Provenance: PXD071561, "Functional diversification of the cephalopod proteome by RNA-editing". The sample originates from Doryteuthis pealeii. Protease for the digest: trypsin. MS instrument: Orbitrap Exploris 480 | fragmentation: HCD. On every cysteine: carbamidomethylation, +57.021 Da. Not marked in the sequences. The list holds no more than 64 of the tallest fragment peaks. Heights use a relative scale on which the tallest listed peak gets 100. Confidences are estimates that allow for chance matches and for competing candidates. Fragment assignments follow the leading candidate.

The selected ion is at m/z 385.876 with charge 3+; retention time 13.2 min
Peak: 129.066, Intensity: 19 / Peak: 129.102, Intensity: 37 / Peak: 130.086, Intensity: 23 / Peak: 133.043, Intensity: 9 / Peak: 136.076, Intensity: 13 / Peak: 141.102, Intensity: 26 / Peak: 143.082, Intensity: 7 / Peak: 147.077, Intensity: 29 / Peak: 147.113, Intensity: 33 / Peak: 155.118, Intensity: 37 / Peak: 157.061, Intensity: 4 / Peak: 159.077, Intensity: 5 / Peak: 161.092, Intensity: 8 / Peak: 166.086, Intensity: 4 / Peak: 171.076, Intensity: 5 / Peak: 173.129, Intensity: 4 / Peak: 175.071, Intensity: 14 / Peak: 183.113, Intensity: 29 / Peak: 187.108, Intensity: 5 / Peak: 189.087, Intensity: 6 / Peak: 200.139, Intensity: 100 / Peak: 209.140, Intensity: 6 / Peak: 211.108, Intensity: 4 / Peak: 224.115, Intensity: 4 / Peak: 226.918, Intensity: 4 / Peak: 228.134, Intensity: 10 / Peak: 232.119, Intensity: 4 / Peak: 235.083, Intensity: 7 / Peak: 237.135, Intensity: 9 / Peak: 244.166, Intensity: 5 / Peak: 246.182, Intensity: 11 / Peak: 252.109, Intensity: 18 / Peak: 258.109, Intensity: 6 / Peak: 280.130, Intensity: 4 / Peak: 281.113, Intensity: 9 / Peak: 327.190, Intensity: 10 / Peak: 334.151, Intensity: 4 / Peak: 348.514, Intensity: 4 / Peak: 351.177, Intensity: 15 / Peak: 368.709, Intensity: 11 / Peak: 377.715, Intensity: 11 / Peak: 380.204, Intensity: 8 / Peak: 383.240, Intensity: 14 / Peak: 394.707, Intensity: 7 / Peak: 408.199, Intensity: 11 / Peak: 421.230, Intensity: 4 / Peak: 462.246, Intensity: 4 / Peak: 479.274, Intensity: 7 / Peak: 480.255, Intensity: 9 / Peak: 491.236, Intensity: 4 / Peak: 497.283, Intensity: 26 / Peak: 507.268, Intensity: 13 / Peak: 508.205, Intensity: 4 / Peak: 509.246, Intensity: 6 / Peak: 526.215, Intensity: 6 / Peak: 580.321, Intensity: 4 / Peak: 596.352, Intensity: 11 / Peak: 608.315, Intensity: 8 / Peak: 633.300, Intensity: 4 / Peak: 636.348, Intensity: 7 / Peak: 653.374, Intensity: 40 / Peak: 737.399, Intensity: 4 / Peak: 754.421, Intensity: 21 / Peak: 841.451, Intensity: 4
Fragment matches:
147.113  y1 +K
246.182  y2 +V
383.240  y3 +H
497.283  y4 +N
596.352  y5 +V
653.374  y6 +G
327.190  y6++
754.421  y7 +T
377.715  y7++
841.451  y8 +S
421.230  y8++
228.134  b2 +NI
129.102  y1-H2O
130.086  y1-NH3
479.274  y4-H2O
480.255  y4-NH3
636.348  y6-NH3
737.399  y7-NH3
368.709  y7-H2O++
211.108  b2-NH3
200.139  a2
380.204  precursor-NH3+++
147.077  int. SS-CO
157.061  int. SS-H2O
159.077  int. TG
161.092  int. ST-CO
171.076  int. ST-H2O
175.071  int. SS
189.087  int. ST
209.140  int. HV-CO
224.115  int. NH-CO
237.135  int. HV
252.109  int. NH
351.177  int. VNH
408.199  int. GVNH
Shortlist:
1) NISSTGVNHVK [99%]
Modifications: none
Elemental formula: C48H82N16O17
Calculated mass: 1154.6044 Da
Matched intensity: 67%
Bonds covered: 9 of 10
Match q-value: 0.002
Neutral mass: 1154.606 Da
Peptide ends: one end was not made by the enzyme
Residues whose order the peaks leave open: N1-I2